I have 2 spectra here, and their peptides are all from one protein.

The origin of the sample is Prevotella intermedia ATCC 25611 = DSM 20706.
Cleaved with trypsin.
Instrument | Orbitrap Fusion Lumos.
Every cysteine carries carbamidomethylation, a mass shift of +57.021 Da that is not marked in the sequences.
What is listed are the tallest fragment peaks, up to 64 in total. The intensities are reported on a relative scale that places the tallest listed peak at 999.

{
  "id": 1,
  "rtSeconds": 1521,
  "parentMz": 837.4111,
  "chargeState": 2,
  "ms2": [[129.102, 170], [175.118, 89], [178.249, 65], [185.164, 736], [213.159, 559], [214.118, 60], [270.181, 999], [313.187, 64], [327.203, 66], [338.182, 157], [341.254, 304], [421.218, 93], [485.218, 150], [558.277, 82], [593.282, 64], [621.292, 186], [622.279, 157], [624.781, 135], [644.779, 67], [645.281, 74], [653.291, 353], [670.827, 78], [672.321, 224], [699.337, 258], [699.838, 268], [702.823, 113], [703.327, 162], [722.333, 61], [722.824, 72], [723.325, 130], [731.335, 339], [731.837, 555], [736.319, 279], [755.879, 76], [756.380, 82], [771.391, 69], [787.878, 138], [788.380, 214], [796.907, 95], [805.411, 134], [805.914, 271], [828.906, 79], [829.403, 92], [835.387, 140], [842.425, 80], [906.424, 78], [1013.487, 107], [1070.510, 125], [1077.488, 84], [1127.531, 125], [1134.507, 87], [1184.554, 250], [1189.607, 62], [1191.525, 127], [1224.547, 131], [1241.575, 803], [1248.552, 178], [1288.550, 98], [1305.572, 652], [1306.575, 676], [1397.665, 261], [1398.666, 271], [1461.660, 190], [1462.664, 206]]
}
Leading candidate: VIGVGGGGGNAVNHM(ox)YR
Estimated confidence: 0.99
Next best: none
Explained peaks: 175.118 -> y1; 185.164 -> a2; 213.159 -> b2; 214.118 -> int(VN); 270.181 -> b3; 327.203 -> int(IGVG); 338.182 -> y2; 421.218 -> y3-CH4SO; 485.218 -> y3; 558.277 -> y4-CH4SO; 621.292 -> y13-CH4SO^2+; 622.279 -> y4; 624.781 -> y12^2+; 644.779 -> y13-NH3^2+; 645.281 -> y13-NH3^2+ iso1; 653.291 -> y13^2+; 670.827 -> y14-CH4SO^2+; 672.321 -> y5-CH4SO; 699.337 -> y15-CH4SO^2+; 699.838 -> y15-CH4SO^2+ iso1; 702.823 -> y14^2+; 703.327 -> y14^2+ iso1; 722.824 -> y15-NH3^2+; 731.335 -> y15^2+; 731.837 -> y15^2+ iso1; 736.319 -> y5; 755.879 -> y16-CH4SO^2+; 756.380 -> y16-CH4SO^2+ iso1; 771.391 -> y6-CH4SO; 787.878 -> y16^2+; 788.380 -> y16^2+ iso1; 805.411 -> precursor-CH4SO^2+; 835.387 -> y6; 842.425 -> y7-CH4SO; 906.424 -> y7; 1013.487 -> y9-CH4SO; 1070.510 -> y10-CH4SO; 1077.488 -> y9; 1127.531 -> y11-CH4SO; 1134.507 -> y10; 1184.554 -> y12-CH4SO; 1189.607 -> b14; 1191.525 -> y11; 1241.575 -> y13-CH4SO; 1248.552 -> y12; 1288.550 -> y13-NH3; 1305.572 -> y13; 1306.575 -> y13 iso1; 1397.665 -> y15-CH4SO; 1398.666 -> y15-CH4SO iso1; 1461.660 -> y15; 1462.664 -> y15 iso1

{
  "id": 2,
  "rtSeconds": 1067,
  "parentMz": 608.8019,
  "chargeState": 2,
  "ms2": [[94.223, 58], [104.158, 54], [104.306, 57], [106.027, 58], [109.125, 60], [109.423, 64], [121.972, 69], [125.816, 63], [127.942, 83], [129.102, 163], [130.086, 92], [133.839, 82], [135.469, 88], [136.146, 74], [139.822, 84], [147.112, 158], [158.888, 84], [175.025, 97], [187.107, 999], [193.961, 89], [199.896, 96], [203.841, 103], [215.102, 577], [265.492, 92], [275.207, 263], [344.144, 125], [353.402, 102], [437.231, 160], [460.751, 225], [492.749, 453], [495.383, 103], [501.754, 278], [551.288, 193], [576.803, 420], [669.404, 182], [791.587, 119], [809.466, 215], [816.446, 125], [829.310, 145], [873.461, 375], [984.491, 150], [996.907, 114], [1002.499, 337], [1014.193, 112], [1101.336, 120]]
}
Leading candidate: DVEGM(ox)GSHIKK
Estimated confidence: 0.99
Next best: none
Explained peaks: 129.102 -> y1-H2O; 130.086 -> y1-NH3; 147.112 -> y1; 187.107 -> a2; 215.102 -> b2; 275.207 -> y2; 344.144 -> b3; 437.231 -> y8^2+; 492.749 -> y9-H2O^2+; 501.754 -> y9^2+; 551.288 -> y10^2+; 576.803 -> precursor-CH4SO^2+; 669.404 -> y6; 809.466 -> y8-CH4SO; 816.446 -> y7; 829.310 -> b8; 873.461 -> y8; 984.491 -> y9-H2O; 1002.499 -> y9

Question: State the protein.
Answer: Cell division protein FtsZ (ftsZ, A0A1P8JI24).

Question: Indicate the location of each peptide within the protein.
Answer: VIGVGGGGGNAVNHMYR (24-40), DVEGMGSHIKK (330-340).

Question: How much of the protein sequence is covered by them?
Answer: That is 28 of 436 residues, so 6%.